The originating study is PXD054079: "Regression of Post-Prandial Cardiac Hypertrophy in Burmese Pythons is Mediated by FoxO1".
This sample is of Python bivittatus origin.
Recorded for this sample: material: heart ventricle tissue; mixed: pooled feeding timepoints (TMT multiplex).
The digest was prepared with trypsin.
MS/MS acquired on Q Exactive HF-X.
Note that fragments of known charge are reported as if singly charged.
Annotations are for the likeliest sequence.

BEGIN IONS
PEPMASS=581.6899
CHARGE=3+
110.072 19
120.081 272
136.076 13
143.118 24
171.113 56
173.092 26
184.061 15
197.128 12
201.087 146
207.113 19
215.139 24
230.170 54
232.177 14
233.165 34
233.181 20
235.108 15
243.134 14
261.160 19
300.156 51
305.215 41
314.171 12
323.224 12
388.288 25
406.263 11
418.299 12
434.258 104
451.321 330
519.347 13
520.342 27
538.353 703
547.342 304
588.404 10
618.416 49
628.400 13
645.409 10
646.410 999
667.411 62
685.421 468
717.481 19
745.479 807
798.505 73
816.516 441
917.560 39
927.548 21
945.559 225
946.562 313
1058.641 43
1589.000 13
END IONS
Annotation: F immonium (120.081) | internal VA-CO (143.118) | internal VA (171.113) | internal AE-CO (173.092) | internal AE (201.087) | internal FS-CO (207.113) | internal EL-CO (215.139) | internal LF-CO (233.165) | internal FS (235.108) | internal EL (243.134) | internal LF (261.160) | internal VAE (300.156) | tag ion (305.215) | internal AEL (314.171) | a1 (406.263) | b1 (434.258) | y1 (451.321) | a2 (519.347) | y2-H2O (520.342) | y2 (538.353) | b2 (547.342) | a3 (618.416) | b3-H2O (628.400) | b3 (646.410) | y3-H2O (667.411) | y3 (685.421) | a4 (717.481) | b4 (745.479) | y4 (798.505) | b5 (816.516) | a6 (917.560) | y5 (927.548) | b6 (945.559) | b7 (1058.641)
Ranked matches:
  (tmtpro)-ELVVAELFSK(tmtpro): 0.99
Modified residues: a TMTpro tag on the N-terminus and a TMTpro tag on K10 | Intensity explained: 91% | From protein: Platelet endothelial cell adhesion molecule (PECAM1, A0A9F2QZG0) | Taxon: Python bivittatus | Order not fixed by the main ion series: none